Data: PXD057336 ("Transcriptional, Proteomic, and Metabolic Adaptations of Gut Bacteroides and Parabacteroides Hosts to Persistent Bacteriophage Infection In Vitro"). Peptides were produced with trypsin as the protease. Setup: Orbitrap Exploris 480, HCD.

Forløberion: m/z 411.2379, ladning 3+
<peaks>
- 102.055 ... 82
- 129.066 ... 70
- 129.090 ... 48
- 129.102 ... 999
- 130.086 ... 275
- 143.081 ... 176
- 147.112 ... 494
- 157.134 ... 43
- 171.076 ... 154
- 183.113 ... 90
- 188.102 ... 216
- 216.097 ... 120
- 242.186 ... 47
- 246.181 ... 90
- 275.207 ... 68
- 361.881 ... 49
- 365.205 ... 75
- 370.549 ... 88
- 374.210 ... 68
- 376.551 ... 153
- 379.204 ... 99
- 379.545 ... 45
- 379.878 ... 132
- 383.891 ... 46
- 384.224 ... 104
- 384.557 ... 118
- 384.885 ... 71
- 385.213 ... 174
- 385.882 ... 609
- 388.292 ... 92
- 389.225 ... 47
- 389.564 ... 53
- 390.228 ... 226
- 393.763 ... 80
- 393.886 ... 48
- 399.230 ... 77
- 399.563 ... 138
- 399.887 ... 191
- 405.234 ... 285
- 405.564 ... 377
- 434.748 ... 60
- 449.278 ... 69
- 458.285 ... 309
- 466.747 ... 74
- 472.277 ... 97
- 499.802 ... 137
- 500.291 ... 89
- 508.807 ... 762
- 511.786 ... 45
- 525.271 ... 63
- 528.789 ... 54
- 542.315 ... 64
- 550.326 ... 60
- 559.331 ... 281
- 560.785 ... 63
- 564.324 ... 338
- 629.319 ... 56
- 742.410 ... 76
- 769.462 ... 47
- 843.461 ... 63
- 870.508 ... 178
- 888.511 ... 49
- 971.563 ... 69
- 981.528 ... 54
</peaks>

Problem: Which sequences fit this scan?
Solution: NTTERLELKK [almost certain]

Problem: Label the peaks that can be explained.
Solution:
102.06 E immonium
129.10 y1-H2O
130.09 y1-NH3
147.11 y1
188.10 a2
216.10 b2
275.21 y2
388.29 y3
393.76 y6²⁺
405.23 precursor-H2O³⁺
405.56 precursor-NH3³⁺
449.28 y7-H2O²⁺
458.29 y7²⁺
499.80 y8-H2O²⁺
500.29 y8-NH3²⁺
508.81 y8²⁺
550.33 y9-H2O²⁺
559.33 y9²⁺

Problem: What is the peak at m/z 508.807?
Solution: The ion observed at m/z 508.807 is y8²⁺. It represents the last 8 residues (TERLELKK), charge 2+.

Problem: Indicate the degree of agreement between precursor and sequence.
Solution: Calc. m/z 411.2383, error -1.1 ppm.

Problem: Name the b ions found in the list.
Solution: b2.

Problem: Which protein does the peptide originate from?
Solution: Large ribosomal subunit protein bL33 (rpmG, Q8A9A0, Bacteroides thetaiotaomicron), residues 38 to 47; number of other genes with the same peptide: 1.